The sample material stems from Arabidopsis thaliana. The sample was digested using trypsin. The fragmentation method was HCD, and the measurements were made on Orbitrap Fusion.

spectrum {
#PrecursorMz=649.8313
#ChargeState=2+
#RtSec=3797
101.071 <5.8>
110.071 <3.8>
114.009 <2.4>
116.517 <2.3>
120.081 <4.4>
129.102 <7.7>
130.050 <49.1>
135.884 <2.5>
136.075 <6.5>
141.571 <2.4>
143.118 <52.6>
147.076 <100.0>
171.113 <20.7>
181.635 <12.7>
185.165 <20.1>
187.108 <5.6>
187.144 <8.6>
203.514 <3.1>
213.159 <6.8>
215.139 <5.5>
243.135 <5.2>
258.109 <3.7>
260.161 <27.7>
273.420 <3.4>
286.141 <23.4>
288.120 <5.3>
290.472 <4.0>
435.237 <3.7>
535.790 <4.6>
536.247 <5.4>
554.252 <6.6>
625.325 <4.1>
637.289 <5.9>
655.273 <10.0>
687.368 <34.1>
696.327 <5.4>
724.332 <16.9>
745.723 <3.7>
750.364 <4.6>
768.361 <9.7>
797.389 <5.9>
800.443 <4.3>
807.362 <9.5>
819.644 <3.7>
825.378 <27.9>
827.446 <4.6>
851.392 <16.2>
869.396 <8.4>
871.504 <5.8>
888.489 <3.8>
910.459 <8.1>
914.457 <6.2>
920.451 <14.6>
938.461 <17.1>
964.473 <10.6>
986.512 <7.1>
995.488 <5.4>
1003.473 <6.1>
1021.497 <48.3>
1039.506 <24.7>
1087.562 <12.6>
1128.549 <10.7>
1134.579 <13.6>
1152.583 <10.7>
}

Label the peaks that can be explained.
- 101.071: imm(Q)
- 110.071: imm(H)
- 130.050: y1-NH3
- 143.118: a2
- 147.076: y1
- 171.113: b2
- 187.108: VS internal
- 187.144: TI-CO internal
- 215.139: TI internal
- 243.135: y2-NH3
- 260.161: y2
- 286.141: b3
- 696.327: a7
- 724.332: b7
- 807.362: b8-H2O
- 825.378: b8
- 910.459: a9
- 914.457: y8
- 920.451: b9-H2O
- 938.461: b9
- 1021.497: b10-H2O
- 1039.506: b10
- 1128.549: y10
- 1134.579: b11-H2O
- 1152.583: b11

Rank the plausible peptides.
AVDVSDHTITLQ
Chance of being right: 98%

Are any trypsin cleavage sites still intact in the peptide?
No, none.